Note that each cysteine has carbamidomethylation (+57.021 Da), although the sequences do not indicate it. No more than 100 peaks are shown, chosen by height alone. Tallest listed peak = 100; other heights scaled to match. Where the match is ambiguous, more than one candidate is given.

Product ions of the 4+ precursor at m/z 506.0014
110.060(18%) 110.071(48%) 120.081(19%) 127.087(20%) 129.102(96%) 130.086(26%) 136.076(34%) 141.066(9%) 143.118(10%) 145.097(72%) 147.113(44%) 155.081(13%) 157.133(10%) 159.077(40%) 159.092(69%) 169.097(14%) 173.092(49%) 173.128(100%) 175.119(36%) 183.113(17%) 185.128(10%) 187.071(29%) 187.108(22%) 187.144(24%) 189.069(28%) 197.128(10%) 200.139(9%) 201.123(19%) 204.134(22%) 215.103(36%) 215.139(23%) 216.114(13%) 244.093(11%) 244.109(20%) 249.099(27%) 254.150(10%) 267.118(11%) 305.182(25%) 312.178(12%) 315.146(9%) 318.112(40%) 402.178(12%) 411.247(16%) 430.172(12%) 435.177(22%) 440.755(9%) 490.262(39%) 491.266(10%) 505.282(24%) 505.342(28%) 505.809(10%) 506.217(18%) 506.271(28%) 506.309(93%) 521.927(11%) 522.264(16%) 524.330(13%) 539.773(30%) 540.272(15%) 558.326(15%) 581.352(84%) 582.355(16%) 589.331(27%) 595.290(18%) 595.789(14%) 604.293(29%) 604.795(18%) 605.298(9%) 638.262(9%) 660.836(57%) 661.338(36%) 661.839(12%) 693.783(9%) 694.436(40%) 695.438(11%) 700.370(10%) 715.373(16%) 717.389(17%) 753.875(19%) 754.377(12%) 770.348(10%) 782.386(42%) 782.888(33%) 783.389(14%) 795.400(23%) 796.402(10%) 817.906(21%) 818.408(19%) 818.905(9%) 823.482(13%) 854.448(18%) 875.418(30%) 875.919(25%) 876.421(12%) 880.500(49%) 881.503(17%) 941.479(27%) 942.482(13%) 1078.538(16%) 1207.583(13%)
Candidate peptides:
  ATVDAGWIEHSHQVGQTGK | 0.99
Molecular formula: C87H133N27O29 | Calculated mass: 2019.9763 Da | Precursor error: +0.1 ppm | Observed mass: 2019.976 Da | Stretches of unproven order: A1-T2, G15-Q16
What each peak is: 147.11 -> y1 +K, 204.13 -> y2 +G, 305.18 -> y3 +T, 490.26 -> y5 +GQ, 589.33 -> y6 +V, 717.39 -> y7 +Q, 854.45 -> y8 +H, 941.48 -> y9 +S, 1078.54 -> y10 +H, 539.77 -> y10^2, 1207.58 -> y11 +E, 604.29 -> y11^2, 660.84 -> y12^2 +I, 753.88 -> y13^2 +W, 782.39 -> y14^2 +G, 521.93 -> y14^3, 817.91 -> y15^2 +A, 875.42 -> y16^2 +D, 173.09 -> b2 +AT, 129.10 -> y1-18, 130.09 -> y1-17, 187.11 -> y2-17, 595.29 -> y11-18^2, 155.08 -> b2-18, 254.15 -> b3-18, 145.10 -> a2, 141.07 -> internal-TG-18, 159.08 -> internal-TG, 173.13 -> internal-TV-28, 183.11 -> internal-TV-18, 187.07 -> internal-DA, 201.12 -> internal-TV, 215.10 -> internal-VD, 216.11 -> internal-GW-28, 244.09 -> internal-DAG, 244.11 -> internal-GW, 315.15 -> internal-AGW, 430.17 -> internal-DAGW, 110.07 -> Imm-H, 159.09 -> Imm-W, 491.27 -> y5 13C, 522.26 -> y14^3 13C, 540.27 -> y10^2 13C, 595.79 -> y11-18^2 13C, 604.80 -> y11^2 13C, 605.30 -> y11^2 13C2, 661.34 -> y12^2 13C, 661.84 -> y12^2 13C2, 754.38 -> y13^2 13C, 782.89 -> y14^2 13C, 783.39 -> y14^2 13C2, 818.41 -> y15^2 13C, 818.91 -> y15^2 13C2, 875.92 -> y16^2 13C, 876.42 -> y16^2 13C2, 942.48 -> y9 13C

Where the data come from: The digestion used trypsin. For these measurements the instrument was Orbitrap Exploris 480 and fragmentation was done by HCD.